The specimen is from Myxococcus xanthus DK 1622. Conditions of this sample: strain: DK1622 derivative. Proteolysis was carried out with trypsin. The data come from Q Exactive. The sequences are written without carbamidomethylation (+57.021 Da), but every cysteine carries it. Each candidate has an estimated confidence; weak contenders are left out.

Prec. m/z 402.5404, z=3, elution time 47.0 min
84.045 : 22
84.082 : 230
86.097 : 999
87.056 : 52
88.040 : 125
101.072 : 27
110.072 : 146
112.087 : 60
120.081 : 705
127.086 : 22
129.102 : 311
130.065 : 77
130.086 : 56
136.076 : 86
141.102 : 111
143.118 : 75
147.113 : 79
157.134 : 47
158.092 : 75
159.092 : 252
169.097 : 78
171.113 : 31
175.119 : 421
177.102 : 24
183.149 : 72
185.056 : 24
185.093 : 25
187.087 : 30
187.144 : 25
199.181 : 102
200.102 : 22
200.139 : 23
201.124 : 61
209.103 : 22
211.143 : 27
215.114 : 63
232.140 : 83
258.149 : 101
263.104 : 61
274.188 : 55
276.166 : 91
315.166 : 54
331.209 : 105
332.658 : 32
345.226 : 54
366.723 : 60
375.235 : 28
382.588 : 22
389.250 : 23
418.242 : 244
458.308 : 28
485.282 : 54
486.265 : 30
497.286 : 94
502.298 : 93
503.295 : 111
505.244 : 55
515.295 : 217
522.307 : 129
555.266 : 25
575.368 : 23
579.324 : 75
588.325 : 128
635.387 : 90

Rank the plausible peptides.
DNKFWPSVGR
Assignment confidence: firm, 99%
Other contenders: none

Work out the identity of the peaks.
175.119  y1
232.140  y2
331.209  y3
418.242  y4
515.295  y5
258.149  y5 2+
505.244  b4
158.092  y1-NH3
215.114  y2-NH3
497.286  y5-H2O
88.040  a1
84.082  imm(K-NH3)
87.056  imm(N)
112.087  imm(R-NH3)
120.081  imm(F)
159.092  imm(W)

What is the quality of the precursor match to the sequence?
Taking 402.5402 as the calculated m/z, the error equals +0.4 ppm.

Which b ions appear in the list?
b4.

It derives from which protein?
Glycine dehydrogenase (decarboxylating) (gcvP, Q1D7X2), residues 932 to 941.